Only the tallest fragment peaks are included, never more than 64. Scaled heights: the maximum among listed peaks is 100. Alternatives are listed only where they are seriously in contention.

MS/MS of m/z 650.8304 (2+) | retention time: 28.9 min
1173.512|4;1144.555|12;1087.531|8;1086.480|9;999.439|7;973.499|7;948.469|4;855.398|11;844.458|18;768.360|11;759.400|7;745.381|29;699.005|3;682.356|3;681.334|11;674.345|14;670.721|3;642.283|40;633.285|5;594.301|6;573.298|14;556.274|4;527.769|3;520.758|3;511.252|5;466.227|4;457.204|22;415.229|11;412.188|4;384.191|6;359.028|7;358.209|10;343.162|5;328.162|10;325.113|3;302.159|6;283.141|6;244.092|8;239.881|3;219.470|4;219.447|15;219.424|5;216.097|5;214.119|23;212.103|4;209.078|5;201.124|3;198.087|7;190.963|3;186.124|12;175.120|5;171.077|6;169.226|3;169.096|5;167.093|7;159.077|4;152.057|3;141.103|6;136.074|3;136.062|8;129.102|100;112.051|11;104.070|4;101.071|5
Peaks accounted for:
358.209 y3 +PNK
415.229 y4 +G
573.298 y6 +GT
674.345 y7 +T
745.381 y8 +A
844.458 y9 +V
973.499 y10 +E
1087.531 y11 +N
1144.555 y12 +G
214.119 b2 +[+57.0215]-VG
328.162 b3 +N
457.204 b4 +E
556.274 b5 +V
768.360 b8-NH3
129.102 a1
186.124 a2
159.077 internal TG
198.087 internal GTG-H2O
212.103 internal PN
216.097 internal GTG
244.092 internal NE
343.162 internal NEV
Possible sequences:
  [+57.0215]-VGNEVATGTGPNK 85%
  another sequence or form 15%
Modified residues: carbamidomethylation on the N-terminus
Molecular formula: C53H89N17O21
Error: +3.3 ppm
Bond coverage: 9 of 12
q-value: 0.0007
Precursor neutral mass: 1299.646 Da
Order taken from the database: G8-T9, P11-K13

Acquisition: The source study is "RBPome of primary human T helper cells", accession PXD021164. The sample derives from Homo sapiens. The digest was prepared with trypsin. For these measurements the instrument was Q Exactive HF and fragmentation was done by HCD.